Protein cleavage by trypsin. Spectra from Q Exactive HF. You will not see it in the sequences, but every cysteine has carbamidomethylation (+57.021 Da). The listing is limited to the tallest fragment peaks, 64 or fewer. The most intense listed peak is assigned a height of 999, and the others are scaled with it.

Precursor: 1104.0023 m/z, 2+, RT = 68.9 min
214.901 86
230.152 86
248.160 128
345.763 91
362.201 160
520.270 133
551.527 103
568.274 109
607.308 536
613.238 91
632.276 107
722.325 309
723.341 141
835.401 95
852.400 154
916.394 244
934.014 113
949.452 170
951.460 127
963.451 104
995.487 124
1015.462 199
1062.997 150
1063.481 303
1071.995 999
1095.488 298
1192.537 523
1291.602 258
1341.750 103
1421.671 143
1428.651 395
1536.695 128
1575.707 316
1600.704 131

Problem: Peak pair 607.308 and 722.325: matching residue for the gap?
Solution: Gap 115.017: aspartate (D), residue mass 115.027.

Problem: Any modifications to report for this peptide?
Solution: Yes, record oxidation on M2.

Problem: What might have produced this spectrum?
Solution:
1. AM[Oxidation]GENIFHVNENIDSGTNTK - 0.99

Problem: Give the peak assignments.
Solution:
* 1071.995 = parent-CH4SO++
* 607.308 = y6+
* 1192.537 = y11+
* 1428.651 = y13+
* 1575.707 = y14+
* 722.325 = y7+
* 1095.488 = parent-NH3++
* 1291.602 = y12+
* 916.394 = b8+
* 1015.462 = b9+
* 949.452 = y9+
* 362.201 = y3+
* 852.400 = b8-CH4SO+
* 1421.671 = b13-CH4SO+
* 520.270 = y5+
* 1600.704 = b14+
* 248.160 = y2+
* 1536.695 = b14-CH4SO+
* 951.460 = b9-CH4SO+
* 632.276 = b6+
* 835.401 = y8+
* 230.152 = y2-H2O+

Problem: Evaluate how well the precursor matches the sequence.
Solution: That is an error of -2.7 ppm, since the calculated m/z is 1104.0053.

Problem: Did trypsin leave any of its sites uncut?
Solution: Count: 0.

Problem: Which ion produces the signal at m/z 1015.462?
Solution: m/z 1015.462 = b9+; the first 9 residues (AMGENIFHV), charge 1+.